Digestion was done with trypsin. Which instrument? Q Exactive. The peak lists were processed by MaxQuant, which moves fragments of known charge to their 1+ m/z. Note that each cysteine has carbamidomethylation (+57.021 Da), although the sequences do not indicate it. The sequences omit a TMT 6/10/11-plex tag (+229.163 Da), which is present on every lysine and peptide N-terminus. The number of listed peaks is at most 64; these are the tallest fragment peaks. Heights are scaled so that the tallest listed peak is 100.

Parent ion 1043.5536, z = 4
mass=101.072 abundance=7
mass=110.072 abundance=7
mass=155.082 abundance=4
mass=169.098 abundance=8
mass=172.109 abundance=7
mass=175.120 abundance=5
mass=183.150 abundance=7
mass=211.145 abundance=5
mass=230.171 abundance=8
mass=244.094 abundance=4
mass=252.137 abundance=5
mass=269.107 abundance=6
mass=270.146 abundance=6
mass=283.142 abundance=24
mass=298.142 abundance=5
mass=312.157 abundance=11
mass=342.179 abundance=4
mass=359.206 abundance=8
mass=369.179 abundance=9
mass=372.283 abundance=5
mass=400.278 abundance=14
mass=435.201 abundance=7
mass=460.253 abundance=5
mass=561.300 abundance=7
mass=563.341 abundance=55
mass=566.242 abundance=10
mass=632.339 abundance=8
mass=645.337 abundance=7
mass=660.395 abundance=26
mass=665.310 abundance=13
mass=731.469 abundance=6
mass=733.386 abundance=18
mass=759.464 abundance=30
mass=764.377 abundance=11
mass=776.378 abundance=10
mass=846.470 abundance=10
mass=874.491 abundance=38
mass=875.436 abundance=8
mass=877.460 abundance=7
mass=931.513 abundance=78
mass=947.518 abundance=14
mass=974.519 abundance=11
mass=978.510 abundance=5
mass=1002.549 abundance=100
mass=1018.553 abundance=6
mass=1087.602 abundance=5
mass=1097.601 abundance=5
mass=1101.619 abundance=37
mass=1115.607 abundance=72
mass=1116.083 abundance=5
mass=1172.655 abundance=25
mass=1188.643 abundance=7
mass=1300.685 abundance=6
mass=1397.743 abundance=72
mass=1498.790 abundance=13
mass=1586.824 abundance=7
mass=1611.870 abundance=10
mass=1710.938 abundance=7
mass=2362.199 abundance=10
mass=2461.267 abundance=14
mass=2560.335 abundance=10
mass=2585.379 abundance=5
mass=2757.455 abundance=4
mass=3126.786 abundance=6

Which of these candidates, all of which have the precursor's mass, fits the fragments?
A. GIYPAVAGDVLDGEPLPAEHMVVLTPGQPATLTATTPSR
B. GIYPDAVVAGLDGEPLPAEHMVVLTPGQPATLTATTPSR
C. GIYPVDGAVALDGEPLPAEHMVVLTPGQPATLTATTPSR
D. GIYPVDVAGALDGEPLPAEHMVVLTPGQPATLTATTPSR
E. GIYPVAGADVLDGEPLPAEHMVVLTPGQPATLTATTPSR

Final answer: C, GIYPVDGAVALDGEPLPAEHMVVLTPGQPATLTATTPSR.

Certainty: 0.99
Assigned peaks:
* 101.072 = imm Q
* 110.072 = imm H
* 155.082 = int(PG)
* 169.098 = int(PA)
* 175.120 = y1
* 183.150 = int(PL-CO)
* 211.145 = int(PL)
* 230.171 = tag ion
* 244.094 = int(DGA)
* 252.137 = int(PAT-H2O)
* 269.107 = int(HM)
* 270.146 = int(PAT)
* 283.142 = int(PGQ)
* 298.142 = int(PAE)
* 312.157 = int(PVD)
* 342.179 = y3-NH3
* 359.206 = y3
* 369.179 = int(PVDG)
* 372.283 = a2
* 400.278 = b2
* 435.201 = int(PAEH)
* 460.253 = y4
* 561.300 = y5
* 563.341 = b3
* 566.242 = int(PAEHM)
* 632.339 = y6
* 645.337 = int(PLPAEH)
* 660.395 = b4
* 665.310 = int(PAEHMV)
* 731.469 = a5
* 733.386 = y7
* 759.464 = b5
* 846.470 = y8
* 874.491 = b6
* 931.513 = b7
* 947.518 = y9
* 1002.549 = b8
* 1018.553 = y10
* 1097.601 = y11-H2O
* 1101.619 = b9
* 1115.607 = y11
* 1116.083 = b20^2+
* 1172.655 = b10
* 1300.685 = y13
* 1397.743 = y14
* 1498.790 = y15
* 1586.824 = b14
* 1611.870 = y16
* 1710.938 = y17
* 2362.199 = b21
* 2461.267 = b22
* 2560.335 = b23
* 2585.379 = y25